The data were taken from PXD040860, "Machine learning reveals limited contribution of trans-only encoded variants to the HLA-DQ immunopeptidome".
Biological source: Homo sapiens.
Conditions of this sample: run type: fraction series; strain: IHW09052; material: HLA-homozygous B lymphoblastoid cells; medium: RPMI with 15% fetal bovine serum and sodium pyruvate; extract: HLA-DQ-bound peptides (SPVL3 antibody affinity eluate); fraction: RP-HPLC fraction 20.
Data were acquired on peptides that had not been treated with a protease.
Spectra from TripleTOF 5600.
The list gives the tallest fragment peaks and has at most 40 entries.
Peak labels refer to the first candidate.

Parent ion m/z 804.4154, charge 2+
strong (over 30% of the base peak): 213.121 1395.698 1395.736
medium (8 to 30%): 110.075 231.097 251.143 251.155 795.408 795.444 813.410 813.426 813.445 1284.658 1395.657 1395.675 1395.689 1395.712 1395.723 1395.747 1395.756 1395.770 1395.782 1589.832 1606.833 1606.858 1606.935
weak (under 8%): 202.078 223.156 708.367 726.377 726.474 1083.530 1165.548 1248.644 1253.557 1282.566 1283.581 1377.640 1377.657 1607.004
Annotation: 213.121 y2, 795.408 y8, 251.155 b2, 813.426 b7, 1395.698 b13, 223.156 a2
Call: HIVQTFSPVNSGQPP - low
Measured neutral mass: 1606.816 Da